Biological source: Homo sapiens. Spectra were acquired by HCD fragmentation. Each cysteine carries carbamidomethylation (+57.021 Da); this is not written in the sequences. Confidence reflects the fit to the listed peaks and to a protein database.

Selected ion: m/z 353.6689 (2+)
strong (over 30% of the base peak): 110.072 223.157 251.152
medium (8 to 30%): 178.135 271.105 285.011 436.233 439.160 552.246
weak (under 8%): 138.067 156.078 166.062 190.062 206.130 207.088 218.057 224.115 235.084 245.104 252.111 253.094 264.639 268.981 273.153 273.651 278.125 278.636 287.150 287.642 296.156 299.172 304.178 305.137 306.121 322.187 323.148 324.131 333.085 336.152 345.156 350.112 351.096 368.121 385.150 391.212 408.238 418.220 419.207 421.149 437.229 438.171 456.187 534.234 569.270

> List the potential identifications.
- HLANHD [98%]

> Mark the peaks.
110.072,imm(H)
251.152,b2
223.157,a2
436.233,b4
271.105,y2
439.160,y4-NH3
552.246,y5-NH3
569.270,y5
304.178,b3-H2O
408.238,a4
253.094,y2-H2O
456.187,y4
278.636,b5-NH3++
345.156,precursor-NH3++
368.121,y3-NH3
323.148,int(ANH)
287.150,b5++
252.111,int(NH)
385.150,y3
322.187,b3
419.207,b4-NH3
418.220,b4-H2O
224.115,int(NH-CO)
299.172,int(LAN)
438.171,y4-H2O

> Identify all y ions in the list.
y2, y3, y4 and y5.

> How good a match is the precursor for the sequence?
The error is +5.4 ppm relative to the theoretical m/z of 353.6670.

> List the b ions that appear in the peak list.
b2, b3, b4 and b5.

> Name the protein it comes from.
Protein yippee-like 2 (YPEL2, Q96QA6), residues 29 to 34; number of other genes with the same peptide: 3.